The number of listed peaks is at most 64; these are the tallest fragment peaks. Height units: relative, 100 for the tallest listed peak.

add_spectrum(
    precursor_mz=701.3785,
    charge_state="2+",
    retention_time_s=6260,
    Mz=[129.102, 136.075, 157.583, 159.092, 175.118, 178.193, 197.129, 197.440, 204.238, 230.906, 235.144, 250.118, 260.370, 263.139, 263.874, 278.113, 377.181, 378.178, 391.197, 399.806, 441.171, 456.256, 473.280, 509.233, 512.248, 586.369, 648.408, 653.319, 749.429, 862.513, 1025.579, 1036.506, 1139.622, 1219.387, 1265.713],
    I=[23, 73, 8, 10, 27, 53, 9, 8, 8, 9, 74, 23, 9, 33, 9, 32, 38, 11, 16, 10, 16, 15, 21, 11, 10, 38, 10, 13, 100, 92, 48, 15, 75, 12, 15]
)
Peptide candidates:
- VYNYLYLANLR, probability 0.99
Modifications: none | Monoisotopic mass: 1400.7452 Da | Protein's organism: Homo sapiens | Order not shown by the fragments: V1-Y2, A8-L10
Labelled peaks:
y6	749.429
y7	862.513
y9	1139.622
a2	235.144
imm. Y	136.075
y8	1025.579
b3	377.181
y5	586.369
b2	263.139
internal YN	278.113
y1	175.118
internal YN-CO	250.118
y4	473.280
internal NYL	391.197
y4-NH3	456.256
b5	653.319

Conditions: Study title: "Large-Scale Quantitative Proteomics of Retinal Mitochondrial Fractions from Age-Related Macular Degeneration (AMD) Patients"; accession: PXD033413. Species: Homo sapiens. The sample: material: retinal pigment epithelium, organelle-enriched fraction; clinical group: early AMD (Minnesota Grading System stage 2). Peptides were produced with trypsin as the protease. Acquisition instrument: Orbitrap Fusion Lumos.